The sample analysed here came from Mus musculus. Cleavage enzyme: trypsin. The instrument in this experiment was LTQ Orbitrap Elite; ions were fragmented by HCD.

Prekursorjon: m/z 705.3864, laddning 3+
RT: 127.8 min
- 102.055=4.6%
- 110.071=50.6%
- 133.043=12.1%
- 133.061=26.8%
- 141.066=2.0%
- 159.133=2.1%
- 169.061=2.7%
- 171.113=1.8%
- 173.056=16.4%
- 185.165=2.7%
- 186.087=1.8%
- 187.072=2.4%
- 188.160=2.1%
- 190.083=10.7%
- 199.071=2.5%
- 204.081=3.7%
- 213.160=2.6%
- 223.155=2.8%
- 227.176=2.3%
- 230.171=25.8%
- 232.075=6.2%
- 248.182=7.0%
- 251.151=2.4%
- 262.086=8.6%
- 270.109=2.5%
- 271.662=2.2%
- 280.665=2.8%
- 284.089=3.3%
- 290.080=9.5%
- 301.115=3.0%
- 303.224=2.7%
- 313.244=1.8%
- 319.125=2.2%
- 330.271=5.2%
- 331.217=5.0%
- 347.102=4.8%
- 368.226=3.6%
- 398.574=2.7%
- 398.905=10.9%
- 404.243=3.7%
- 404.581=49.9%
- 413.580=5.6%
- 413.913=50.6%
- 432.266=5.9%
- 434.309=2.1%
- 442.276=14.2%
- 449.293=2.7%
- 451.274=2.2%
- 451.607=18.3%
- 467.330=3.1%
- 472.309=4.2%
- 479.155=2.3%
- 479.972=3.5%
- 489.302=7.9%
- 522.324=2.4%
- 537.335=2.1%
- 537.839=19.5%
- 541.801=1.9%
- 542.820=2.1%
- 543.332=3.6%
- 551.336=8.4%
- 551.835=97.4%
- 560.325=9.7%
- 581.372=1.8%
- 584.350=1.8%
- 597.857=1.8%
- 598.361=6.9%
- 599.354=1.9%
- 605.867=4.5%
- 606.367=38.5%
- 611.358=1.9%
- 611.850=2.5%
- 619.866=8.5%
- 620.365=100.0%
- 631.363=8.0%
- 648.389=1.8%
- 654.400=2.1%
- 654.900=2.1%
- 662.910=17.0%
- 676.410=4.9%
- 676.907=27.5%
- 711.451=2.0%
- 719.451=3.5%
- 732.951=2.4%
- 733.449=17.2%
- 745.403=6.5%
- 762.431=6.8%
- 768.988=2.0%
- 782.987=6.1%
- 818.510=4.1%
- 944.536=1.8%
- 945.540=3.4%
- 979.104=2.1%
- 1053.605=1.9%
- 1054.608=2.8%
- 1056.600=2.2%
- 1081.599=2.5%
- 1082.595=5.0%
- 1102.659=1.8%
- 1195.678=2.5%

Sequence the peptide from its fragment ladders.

Converting the precursor at m/z 705.3864 (3+) to neutral mass gives 2113.137 Da.

y-ion ladder, read starting at the C-terminus, from H2O plus a proton (19.018):
y1 133.061: +114.043 = N
y2 190.083: +57.022 = G
y3 319.125: +129.042 = E
y4 479.155: +160.030 = C(+57.02)
Remaining mass between the last y ion and MH+: 1634.99 = an unresolved gap

From a start of one proton (1.007), the b ions read from the N-terminal end:
b1 331.217: +330.210 = T with the terminal +229.16
b2 432.266: +101.049 = T
b3 560.325: +128.059 = Q
b4 631.363: +71.038 = A
b5 745.403: +114.040 = N
b6 1102.659: +357.256 = K(+229.16)

The complement of y 479.155 lies 533.34 from b 1102.659: an unresolved gap

From these steps alone: [TMT6plex]-TTQANK[TMT6plex]{533.34}C[Carbamidomethyl]EGN.

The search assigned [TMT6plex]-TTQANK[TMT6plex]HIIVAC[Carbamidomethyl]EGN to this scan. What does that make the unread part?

Gap 533.34 -> HIIVA (533.333)
Peptide mass: 2113.136 Da (calculated).

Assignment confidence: 99%
Explained peaks:
| m/z | ion |
|---|---|
| 102.055 | imm(E) |
| 110.071 | imm(H) |
| 133.043 | imm(C(cam)) |
| 133.061 | y1 |
| 169.061 | internal EG-H2O |
| 171.113 | internal VA |
| 173.056 | y2-NH3 |
| 185.165 | internal IV-CO |
| 186.087 | internal AN |
| 187.072 | internal EG |
| 190.083 | y2 |
| 204.081 | internal AC[Carbamidomethyl]-CO |
| 213.160 | internal IV |
| 223.155 | internal HI-CO |
| 227.176 | internal II |
| 230.171 | cleaved tag |
| 232.075 | internal AC[Carbamidomethyl] |
| 251.151 | internal HI |
| 262.086 | internal C[Carbamidomethyl]E-CO |
| 290.080 | internal C[Carbamidomethyl]E |
| 301.115 | y3-H2O |
| 303.224 | a1 |
| 319.125 | y3 |
| 331.217 | b1 |
| 347.102 | internal C[Carbamidomethyl]EG |
| 432.266 | b2 |
| 472.309 | internal NK[TMT6plex] |
| 479.155 | y4 |
| 551.835 | b6 2+ |
| 560.325 | b3 |
| 611.358 | b7-H2O 2+ |
| 611.850 | b7-NH3 2+ |
| 620.365 | b7 2+ |
| 631.363 | b4 |
| 676.907 | b8 2+ |
| 733.449 | b9 2+ |
| 745.403 | b5 |
| 782.987 | b10 2+ |
| 1102.659 | b6 |